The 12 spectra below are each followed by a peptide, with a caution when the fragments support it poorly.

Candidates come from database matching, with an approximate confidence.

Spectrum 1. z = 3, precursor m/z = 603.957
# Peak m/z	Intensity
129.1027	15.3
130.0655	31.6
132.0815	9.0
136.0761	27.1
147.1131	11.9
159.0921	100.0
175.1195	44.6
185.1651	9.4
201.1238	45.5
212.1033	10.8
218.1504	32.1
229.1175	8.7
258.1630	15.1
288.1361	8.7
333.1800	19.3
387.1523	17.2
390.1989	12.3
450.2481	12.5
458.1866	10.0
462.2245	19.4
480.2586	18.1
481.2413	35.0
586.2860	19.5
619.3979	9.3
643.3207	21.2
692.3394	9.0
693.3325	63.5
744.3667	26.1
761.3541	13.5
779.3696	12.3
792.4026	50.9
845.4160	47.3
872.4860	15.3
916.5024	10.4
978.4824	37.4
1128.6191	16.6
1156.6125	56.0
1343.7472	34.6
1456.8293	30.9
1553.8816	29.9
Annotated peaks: y1 at 175.1195; y4 at 480.2586; y5 at 643.3207; y6 at 744.3667; y7 at 845.4160; b4 at 481.2413; b6 at 692.3394; b7 at 779.3696; b7-18 at 761.3541; Imm-Y at 136.0761; Imm-W at 159.0921
Interpretation: HTELPNSWTTYFGTR
How sure: very strong, 99%
Runners-up: none
Modifications: none | Share of listed intensity explained: 35%

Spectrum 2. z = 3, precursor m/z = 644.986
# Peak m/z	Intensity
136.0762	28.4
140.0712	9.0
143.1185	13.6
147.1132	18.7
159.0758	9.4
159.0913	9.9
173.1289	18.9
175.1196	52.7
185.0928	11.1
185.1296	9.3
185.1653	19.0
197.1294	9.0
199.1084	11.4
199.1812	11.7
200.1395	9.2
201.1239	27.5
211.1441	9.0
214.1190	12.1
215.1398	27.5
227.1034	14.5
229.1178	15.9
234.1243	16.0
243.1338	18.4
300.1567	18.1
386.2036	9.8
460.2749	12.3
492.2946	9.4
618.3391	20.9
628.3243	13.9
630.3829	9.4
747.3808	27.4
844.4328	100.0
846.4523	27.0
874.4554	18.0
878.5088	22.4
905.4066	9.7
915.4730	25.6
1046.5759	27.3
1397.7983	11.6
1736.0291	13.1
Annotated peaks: y1 at 175.1196; y3 at 460.2749; y5 at 618.3391; y6 at 747.3808; y7 at 844.4328; y8 at 915.4730; b2 at 159.0758; b9 at 905.4066; Imm-W at 159.0913
Interpretation: TGEFVDGQALAPEGTWVR
How sure: strong, 90%
Runners-up: none
Modifications: none | Share of listed intensity explained: 35%

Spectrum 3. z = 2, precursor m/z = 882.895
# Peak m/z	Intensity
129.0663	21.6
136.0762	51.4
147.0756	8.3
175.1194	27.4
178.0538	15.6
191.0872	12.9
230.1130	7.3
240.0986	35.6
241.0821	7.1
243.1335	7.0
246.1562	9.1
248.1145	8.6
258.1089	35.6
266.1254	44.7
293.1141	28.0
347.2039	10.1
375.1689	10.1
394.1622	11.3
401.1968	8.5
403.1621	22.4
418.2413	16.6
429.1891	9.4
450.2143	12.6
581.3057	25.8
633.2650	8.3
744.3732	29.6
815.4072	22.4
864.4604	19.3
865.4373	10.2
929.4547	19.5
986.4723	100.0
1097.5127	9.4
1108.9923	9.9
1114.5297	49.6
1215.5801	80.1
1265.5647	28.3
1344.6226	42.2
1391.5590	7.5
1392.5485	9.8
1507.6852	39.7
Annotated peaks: y1 at 175.1194; y2 at 246.1562; y3 at 347.2039; y4 at 418.2413; y5 at 581.3057; y6 at 744.3732; y7 at 815.4072; y8 at 929.4547; y9 at 986.4723; y10 at 1114.5297; y11 at 1215.5801; y12 at 1344.6226; y13 at 1507.6852; b2 at 258.1089; y10-17 at 1097.5127; b2-18 at 240.0986; b2-17 at 241.0821; b3-18 at 403.1621; a2 at 230.1130; internal YE at 293.1141; internal YET at 394.1622; Imm-Y at 136.0762
Interpretation: EQYETQGNAYYATAR
How sure: very strong, 99%
Runners-up: none
Modifications: none | Share of listed intensity explained: 73%

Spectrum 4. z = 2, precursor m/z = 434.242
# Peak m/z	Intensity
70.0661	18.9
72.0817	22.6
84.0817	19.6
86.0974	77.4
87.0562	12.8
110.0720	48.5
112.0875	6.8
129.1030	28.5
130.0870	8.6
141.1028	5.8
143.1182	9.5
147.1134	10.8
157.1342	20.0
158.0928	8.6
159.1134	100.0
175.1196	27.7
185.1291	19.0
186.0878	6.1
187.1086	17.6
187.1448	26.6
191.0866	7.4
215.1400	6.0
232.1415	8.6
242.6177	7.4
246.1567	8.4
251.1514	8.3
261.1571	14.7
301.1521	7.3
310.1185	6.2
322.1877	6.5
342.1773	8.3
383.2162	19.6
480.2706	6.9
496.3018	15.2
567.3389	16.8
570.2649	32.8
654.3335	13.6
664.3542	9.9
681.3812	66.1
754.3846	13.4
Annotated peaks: y1 at 175.1196; y2 at 246.1567; y3 at 383.2162; y4 at 496.3018; y5 at 567.3389; y6 at 681.3812; b2 at 187.1086; b3 at 301.1521; y1-17 at 158.0928; y6-17 at 664.3542; a2 at 159.1134; internal AL-28 at 157.1342; internal AL at 185.1291; internal NA at 186.0878; internal LH at 251.1514; internal ALH at 322.1877; Imm-V at 72.0817; Imm-L/I at 86.0974; Imm-N at 87.0562; Imm-H at 110.0720; Imm-R-17 at 112.0875
Interpretation: SVNALHAR
How sure: very strong, 99%
Runners-up: none
Modifications: none | Share of listed intensity explained: 67%

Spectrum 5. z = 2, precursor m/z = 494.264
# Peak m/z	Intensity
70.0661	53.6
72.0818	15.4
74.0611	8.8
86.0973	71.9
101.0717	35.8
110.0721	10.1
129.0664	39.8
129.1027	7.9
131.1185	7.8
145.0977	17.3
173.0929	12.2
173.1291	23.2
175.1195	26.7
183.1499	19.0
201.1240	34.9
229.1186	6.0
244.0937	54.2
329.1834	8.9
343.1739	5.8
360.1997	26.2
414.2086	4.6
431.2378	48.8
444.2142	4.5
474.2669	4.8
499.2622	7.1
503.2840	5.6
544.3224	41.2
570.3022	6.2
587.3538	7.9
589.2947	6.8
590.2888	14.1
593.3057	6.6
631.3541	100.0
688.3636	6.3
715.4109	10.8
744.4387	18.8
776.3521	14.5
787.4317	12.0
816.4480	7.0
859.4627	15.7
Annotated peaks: y1 at 175.1195; y3 at 360.1997; y4 at 431.2378; y5 at 544.3224; y6 at 631.3541; y7 at 744.4387; y8 at 859.4627; b2 at 129.0664; b3 at 244.0937; b5 at 444.2142; y3-17 at 343.1739; y4-17 at 414.2086; a2 at 101.0717; internal LS-28 at 173.1291; internal LS at 201.1240; internal DL at 229.1186; internal SLAG at 329.1834; Imm-L/I at 86.0973
Interpretation: GADLSLAGQR
How sure: very strong, 99%
Runners-up: none
Modifications: none | Share of listed intensity explained: 68%

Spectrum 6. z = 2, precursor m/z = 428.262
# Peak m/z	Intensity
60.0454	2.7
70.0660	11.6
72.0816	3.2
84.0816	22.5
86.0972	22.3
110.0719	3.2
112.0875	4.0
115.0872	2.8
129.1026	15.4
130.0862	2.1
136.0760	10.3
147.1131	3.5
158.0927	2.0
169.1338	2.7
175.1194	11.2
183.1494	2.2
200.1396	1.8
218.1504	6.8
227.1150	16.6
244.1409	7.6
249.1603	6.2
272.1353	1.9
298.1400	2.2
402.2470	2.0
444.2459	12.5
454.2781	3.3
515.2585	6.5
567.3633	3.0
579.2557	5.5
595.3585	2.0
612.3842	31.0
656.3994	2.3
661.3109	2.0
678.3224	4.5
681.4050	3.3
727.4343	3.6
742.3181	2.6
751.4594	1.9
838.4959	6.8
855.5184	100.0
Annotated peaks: y1 at 175.1194; y3 at 402.2470; y5 at 612.3842; b2 at 244.1409; b4 at 454.2781; b5 at 567.3633; b6 at 681.4050; y1-17 at 158.0927; y2-17 at 272.1353; y5-17 at 595.3585; y6-17 at 751.4594; b2-17 at 227.1150; a1 at 60.0454; precursor at 855.5184; Imm-P at 70.0660; Imm-L/I at 86.0972; Imm-R-17 at 112.0875
Interpretation: SRPLLNR
How sure: strong, 90%
Runners-up: SRPILNR (very weak, 5%)
I/L variants: identical fragment masses.
Modifications: none | Share of listed intensity explained: 63%

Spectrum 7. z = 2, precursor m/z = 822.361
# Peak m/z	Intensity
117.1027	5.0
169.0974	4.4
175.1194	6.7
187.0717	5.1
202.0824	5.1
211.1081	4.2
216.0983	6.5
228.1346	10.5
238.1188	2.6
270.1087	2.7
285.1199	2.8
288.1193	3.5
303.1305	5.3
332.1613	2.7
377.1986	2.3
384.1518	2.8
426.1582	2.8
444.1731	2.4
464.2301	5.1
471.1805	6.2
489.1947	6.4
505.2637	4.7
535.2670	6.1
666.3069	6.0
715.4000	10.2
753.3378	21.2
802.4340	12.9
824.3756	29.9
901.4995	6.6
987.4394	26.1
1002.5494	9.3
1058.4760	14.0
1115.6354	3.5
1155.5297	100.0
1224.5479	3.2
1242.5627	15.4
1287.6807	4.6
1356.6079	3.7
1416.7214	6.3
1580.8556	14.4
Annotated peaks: y1 at 175.1194; y3 at 377.1986; y4 at 464.2301; y5 at 535.2670; y6 at 666.3069; y7 at 753.3378; y8 at 824.3756; y9 at 987.4394; y10 at 1058.4760; y11 at 1155.5297; y12 at 1242.5627; y13 at 1356.6079; b2 at 187.0717; b3 at 288.1193; b5 at 489.1947; y12-18 at 1224.5479; b3-18 at 270.1087; b4-18 at 384.1518; b5-18 at 471.1805; internal PA at 169.0974; internal NS at 202.0824; internal TN at 216.0983; internal TNS-18 at 285.1199; internal TNS at 303.1305; internal PAY at 332.1613
Interpretation: ADTNSPAYASMASAMR
How sure: very strong, 99%
Runners-up: none
Modifications: none | Share of listed intensity explained: 75%

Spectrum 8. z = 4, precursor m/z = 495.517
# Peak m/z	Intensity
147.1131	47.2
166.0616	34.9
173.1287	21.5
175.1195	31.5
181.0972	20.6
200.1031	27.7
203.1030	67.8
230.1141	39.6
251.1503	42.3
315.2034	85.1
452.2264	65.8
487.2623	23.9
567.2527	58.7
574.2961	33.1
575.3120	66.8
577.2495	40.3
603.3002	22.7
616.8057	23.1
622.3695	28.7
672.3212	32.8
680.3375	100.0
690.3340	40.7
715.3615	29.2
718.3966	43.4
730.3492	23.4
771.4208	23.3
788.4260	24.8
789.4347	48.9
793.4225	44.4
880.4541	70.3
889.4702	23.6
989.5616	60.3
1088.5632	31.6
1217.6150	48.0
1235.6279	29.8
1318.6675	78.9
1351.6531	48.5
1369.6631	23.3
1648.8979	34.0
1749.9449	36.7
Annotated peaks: y1 at 147.1131; y3 at 315.2034; y15 at 1648.8979; y16 at 1749.9449; b2 at 230.1141
Interpretation: TQTPTRPQAHAQFTVPAK
How sure: weak, 60%
Runners-up: another sequence or form (weak, 40%)

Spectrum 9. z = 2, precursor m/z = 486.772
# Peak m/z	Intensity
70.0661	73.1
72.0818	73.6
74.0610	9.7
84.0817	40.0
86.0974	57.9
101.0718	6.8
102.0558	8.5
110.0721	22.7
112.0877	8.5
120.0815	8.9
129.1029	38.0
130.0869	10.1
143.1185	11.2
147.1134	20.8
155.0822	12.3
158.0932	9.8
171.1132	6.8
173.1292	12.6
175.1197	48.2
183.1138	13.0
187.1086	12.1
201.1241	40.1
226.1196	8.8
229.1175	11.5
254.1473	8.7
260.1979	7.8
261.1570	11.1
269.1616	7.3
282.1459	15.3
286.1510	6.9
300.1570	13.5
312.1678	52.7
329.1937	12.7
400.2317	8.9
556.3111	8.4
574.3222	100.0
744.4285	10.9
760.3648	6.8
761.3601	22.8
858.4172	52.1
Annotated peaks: y1 at 147.1134; y6 at 574.3222; y8 at 744.4285; b2 at 229.1175; b3 at 300.1570; y1-18 at 129.1029; y1-17 at 130.0869; y6-18 at 556.3111; b3-18 at 282.1459; a1 at 102.0558; a2 at 201.1241; internal VA-28 at 143.1185; internal PG at 155.0822; internal VA at 171.1132; internal PGA at 226.1196; Imm-P at 70.0661; Imm-V at 72.0818; Imm-T at 74.0610; Imm-K-17 at 84.0817
Interpretation: EVAVPGATTK
How sure: strong, 90%
Runners-up: none
Modifications: none | Share of listed intensity explained: 56%

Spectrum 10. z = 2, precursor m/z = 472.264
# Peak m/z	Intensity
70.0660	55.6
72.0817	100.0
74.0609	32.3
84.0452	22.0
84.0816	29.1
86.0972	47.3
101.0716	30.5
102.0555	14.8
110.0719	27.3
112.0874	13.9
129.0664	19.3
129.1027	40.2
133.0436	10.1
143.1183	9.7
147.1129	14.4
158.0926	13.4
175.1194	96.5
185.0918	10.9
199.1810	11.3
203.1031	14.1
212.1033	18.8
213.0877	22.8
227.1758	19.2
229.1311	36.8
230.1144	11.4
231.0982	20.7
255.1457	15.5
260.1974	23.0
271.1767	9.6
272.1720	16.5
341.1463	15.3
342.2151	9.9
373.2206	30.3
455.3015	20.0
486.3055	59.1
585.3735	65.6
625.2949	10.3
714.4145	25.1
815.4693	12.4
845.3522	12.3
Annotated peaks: y1 at 175.1194; y2 at 272.1720; y3 at 373.2206; y4 at 486.3055; y5 at 585.3735; y6 at 714.4145; y7 at 815.4693; b2 at 129.0664; b3 at 230.1144; y1-17 at 158.0926; y2-17 at 255.1457; b3-18 at 212.1033; b4-18 at 341.1463; a2 at 101.0716; internal TE-28 at 203.1031; internal TE-18 at 213.0877; internal TE at 231.0982; Imm-P at 70.0660; Imm-V at 72.0817; Imm-T at 74.0609; Imm-E-18 at 84.0452; Imm-L/I at 86.0972; Imm-E at 102.0555; Imm-R-17 at 112.0874
Interpretation: GATEVITPR
How sure: very strong, 99%
Runners-up: none
Modifications: none | Share of listed intensity explained: 72%

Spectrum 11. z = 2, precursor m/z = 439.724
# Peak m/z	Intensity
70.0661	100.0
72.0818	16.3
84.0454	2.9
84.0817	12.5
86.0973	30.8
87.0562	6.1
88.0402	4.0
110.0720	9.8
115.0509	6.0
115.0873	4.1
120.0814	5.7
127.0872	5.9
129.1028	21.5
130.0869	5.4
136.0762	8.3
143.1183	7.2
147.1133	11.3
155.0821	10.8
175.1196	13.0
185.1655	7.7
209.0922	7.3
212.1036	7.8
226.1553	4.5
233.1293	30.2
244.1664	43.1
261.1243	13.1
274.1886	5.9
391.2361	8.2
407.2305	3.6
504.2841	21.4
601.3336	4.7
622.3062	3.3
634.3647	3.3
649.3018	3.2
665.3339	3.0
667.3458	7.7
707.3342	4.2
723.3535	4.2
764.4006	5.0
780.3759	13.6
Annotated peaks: y1 at 147.1133; y2 at 244.1664; y3 at 407.2305; y4 at 504.2841; y5 at 667.3458; y6 at 764.4006; b2 at 115.0509; b3 at 212.1036; y1-18 at 129.1028; y1-17 at 130.0869; y2-18 at 226.1553; a2 at 87.0562; internal GP-28 at 127.0872; internal GP at 155.0821; internal PY-28 at 233.1293; internal PY at 261.1243; Imm-P at 70.0661; Imm-K-17 at 84.0817; Imm-Y at 136.0762
Interpretation: GGPYPYPK
How sure: very strong, 99%
Runners-up: none
Modifications: none | Share of listed intensity explained: 67%

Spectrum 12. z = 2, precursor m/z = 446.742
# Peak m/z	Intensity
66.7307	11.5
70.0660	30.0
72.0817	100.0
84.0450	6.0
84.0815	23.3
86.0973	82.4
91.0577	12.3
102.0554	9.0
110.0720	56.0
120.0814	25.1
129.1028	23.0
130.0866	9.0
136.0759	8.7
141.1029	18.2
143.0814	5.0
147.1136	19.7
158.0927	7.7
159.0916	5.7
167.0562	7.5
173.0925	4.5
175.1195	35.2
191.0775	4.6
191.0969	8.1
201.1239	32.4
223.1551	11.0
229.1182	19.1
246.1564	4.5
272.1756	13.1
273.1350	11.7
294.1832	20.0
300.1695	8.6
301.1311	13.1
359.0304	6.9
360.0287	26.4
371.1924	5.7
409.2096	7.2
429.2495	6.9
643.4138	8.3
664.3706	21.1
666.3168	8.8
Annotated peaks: y1 at 147.1136; y2 at 294.1832; y3 at 409.2096; y6 at 664.3706; b2 at 229.1182; b4 at 371.1924; y1-18 at 129.1028; y1-17 at 130.0866; a2 at 201.1239; internal AA at 143.0814; Imm-V at 72.0817; Imm-E-18 at 84.0450; Imm-K-17 at 84.0815; Imm-L/I at 86.0973; Imm-E at 102.0554; Imm-F at 120.0814
Interpretation: VEAALDFK
How sure: very strong, 99%
Runners-up: none
Modifications: none | Share of listed intensity explained: 55%

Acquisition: Taxon: Streptomyces rimosus subsp. rimosus. Peptides were generated by digestion with trypsin. The experiment used Q Exactive HF as its mass spectrometer. The peak lists were processed by MaxQuant, which moves fragments of known charge to their 1+ m/z.